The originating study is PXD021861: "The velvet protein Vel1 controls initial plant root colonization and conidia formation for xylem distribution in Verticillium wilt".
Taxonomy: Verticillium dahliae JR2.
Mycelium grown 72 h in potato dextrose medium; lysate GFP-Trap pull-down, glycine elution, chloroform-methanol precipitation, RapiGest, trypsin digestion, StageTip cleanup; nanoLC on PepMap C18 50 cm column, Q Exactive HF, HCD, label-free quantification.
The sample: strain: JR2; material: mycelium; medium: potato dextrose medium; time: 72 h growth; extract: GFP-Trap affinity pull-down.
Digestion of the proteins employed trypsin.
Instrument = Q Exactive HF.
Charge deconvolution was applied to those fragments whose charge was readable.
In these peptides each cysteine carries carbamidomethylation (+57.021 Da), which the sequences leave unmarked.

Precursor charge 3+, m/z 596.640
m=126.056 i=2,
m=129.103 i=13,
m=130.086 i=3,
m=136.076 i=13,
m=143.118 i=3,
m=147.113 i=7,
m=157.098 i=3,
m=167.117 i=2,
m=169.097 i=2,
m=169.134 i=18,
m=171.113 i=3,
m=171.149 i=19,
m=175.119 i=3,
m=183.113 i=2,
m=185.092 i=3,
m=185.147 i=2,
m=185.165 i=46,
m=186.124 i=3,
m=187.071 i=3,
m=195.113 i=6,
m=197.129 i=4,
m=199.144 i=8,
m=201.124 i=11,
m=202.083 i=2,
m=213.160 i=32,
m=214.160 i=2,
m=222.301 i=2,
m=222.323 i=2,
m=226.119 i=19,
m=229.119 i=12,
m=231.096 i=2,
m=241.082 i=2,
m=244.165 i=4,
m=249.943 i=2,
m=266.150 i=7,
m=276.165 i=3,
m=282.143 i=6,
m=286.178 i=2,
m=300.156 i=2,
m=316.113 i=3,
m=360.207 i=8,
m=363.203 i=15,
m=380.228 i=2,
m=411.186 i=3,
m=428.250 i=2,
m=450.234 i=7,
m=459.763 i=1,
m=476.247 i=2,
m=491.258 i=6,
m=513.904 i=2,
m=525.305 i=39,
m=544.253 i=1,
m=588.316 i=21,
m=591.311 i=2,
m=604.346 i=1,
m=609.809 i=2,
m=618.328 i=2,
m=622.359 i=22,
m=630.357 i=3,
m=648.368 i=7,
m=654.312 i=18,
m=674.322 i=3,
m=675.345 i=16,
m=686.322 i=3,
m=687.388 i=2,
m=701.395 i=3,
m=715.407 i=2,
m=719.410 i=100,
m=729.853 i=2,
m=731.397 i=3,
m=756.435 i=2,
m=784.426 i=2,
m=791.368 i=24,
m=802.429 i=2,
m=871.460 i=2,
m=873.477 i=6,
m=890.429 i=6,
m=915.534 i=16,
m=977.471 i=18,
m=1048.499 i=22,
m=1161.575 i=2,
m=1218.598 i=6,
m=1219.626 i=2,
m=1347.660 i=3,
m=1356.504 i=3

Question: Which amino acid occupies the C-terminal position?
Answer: Lysine, written K.

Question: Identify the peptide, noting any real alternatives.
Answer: VLVEEGLASVHGYSAEK
Estimated probability: 0.90

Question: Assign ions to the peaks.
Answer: {"129.10": "y1-H2O", "130.09": "y1-NH3", "136.08": "immonium Y", "147.11": "y1", "185.17": "a2", "213.16": "b2", "282.14": "internal EGL-H2O", "300.16": "internal EGL", "316.11": "internal EEG", "609.81": "y12++", "654.31": "y6", "674.32": "y13++", "729.85": "y14-H2O++", "791.37": "y7", "890.43": "y8", "977.47": "y9", "1048.50": "y10", "1161.58": "y11", "1218.60": "y12", "1347.66": "y13"}

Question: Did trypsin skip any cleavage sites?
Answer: None were missed.

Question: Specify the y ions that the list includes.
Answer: y1, y6, y7, y8, y9, y10, y11, y12 and y13.

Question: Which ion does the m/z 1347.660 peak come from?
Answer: m/z 1347.660 is assigned as y13, that is, the last 13 residues (EGLASVHGYSAEK), charge 1+.